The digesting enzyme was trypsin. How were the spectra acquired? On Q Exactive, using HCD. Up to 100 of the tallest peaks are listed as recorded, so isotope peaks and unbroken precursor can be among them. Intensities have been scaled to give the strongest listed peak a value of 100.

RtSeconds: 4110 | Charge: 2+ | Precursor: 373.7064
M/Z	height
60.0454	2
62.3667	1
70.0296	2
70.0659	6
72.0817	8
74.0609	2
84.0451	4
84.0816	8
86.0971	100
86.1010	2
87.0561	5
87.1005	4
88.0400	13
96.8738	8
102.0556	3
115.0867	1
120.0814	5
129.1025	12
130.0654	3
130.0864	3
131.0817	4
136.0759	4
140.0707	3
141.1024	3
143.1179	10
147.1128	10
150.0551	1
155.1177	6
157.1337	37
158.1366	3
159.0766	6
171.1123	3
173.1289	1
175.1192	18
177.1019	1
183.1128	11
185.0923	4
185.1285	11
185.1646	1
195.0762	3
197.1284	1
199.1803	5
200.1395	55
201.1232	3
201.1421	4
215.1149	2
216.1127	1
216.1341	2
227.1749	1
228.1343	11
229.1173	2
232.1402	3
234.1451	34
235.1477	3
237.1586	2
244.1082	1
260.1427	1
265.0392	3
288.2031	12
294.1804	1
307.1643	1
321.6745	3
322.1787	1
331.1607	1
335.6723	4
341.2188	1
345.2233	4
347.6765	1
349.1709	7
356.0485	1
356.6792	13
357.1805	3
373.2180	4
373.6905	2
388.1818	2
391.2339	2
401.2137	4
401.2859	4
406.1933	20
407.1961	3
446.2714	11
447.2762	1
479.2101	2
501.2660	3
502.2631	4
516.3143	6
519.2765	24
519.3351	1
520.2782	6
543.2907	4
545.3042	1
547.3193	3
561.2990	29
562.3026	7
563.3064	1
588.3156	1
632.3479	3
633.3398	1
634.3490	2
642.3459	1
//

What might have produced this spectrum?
{"NLLGN[Deamidated]SK": "98%"}

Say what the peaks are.
147.1128  y1
234.1451  y2
349.1709  y3
406.1933  y4
519.2765  y5
260.1427  y5^2
228.1343  b2
341.2188  b3
129.1025  y1-H2O
130.0864  y1-NH3
216.1341  y2-H2O
331.1607  y3-H2O
388.1818  y4-H2O
501.2660  y5-H2O
87.0561  a1
200.1395  a2
143.1179  LG-CO internal
171.1123  LG internal
199.1803  LL-CO internal
227.1749  LL internal
60.0454  imm S
84.0816  imm K-NH3
86.0971  imm L/I
87.1005  imm L/I M+1
201.1421  a2 M+1
235.1477  y2 M+1
407.1961  y4 M+1
520.2782  y5 M+1